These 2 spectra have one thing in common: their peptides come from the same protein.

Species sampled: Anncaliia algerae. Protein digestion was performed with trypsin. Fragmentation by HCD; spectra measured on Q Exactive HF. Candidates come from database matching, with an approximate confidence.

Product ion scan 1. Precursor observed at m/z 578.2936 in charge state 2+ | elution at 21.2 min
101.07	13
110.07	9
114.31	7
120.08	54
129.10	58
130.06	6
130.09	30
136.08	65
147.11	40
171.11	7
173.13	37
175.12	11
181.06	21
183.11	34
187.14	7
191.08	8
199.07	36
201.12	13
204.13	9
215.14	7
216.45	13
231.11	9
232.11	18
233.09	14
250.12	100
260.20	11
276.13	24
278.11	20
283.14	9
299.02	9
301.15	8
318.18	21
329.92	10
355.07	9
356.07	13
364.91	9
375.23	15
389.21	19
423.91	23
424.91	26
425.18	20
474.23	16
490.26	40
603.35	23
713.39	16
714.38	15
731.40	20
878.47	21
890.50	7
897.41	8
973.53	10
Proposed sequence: NYFQITANGK
Estimated probability: 99%
Next best: n/a
Ions assigned: 101.07 is immonium Q | 120.08 is immonium F | 129.10 is y(1)-H2O+ | 130.09 is y(1)-NH3+ | 136.08 is immonium Y | 147.11 is y(1)+ | 187.14 is internal IT-CO | 204.13 is y(2)+ | 215.14 is internal IT | 250.12 is a(2)+ | 276.13 is internal FQ | 278.11 is b(2)+ | 301.15 is y(3)-NH3+ | 318.18 is y(3)+ | 389.21 is y(4)+ | 425.18 is b(3)+ | 490.26 is y(5)+ | 603.35 is y(6)+ | 713.39 is y(7)-H2O+ | 714.38 is y(7)-NH3+ | 731.40 is y(7)+ | 878.47 is y(8)+

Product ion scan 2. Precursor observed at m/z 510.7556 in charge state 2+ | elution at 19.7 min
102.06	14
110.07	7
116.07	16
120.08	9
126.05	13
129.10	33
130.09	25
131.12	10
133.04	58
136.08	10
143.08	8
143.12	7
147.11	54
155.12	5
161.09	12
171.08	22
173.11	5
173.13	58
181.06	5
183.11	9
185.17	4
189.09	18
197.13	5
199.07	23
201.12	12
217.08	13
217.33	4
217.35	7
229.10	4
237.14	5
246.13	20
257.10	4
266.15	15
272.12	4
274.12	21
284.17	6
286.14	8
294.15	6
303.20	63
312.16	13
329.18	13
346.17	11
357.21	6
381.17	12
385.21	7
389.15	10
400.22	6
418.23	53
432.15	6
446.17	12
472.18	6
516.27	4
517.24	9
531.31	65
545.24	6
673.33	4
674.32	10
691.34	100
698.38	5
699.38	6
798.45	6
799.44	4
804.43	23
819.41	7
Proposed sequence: ESLC[Carbamidomethyl]IDGVK
Estimated probability: 99%
Next best: n/a
Ions assigned: 102.06 is a(1)+ | 129.10 is y(1)-H2O+ | 130.09 is y(1)-NH3+ | 133.04 is immonium C(cam) | 147.11 is y(1)+ | 173.13 is internal SL-CO | 183.11 is internal SL-H2O | 189.09 is a(2)+ | 199.07 is b(2)-H2O+ | 201.12 is internal SL | 217.08 is b(2)+ | 246.13 is internal LC[Carbamidomethyl]-CO | 274.12 is internal LC[Carbamidomethyl] | 286.14 is internal IDG | 303.20 is y(3)+ | 312.16 is b(3)-H2O+ | 346.17 is y(6)++ | 389.15 is internal C[Carbamidomethyl]ID | 400.22 is y(4)-H2O+ | 418.23 is y(4)+ | 446.17 is internal C[Carbamidomethyl]IDG | 472.18 is b(4)-H2O+ | 531.31 is y(5)+ | 673.33 is y(6)-H2O+ | 674.32 is y(6)-NH3+ | 691.34 is y(6)+ | 804.43 is y(7)+

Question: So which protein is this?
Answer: Uncharacterized protein (H312_01101, A0A059F2N8).

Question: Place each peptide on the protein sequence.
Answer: ESLCIDGVK (64-72), NYFQITANGK (94-103).

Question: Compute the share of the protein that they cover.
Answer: The peptides cover 19 of the 404 residues, i.e. 5%.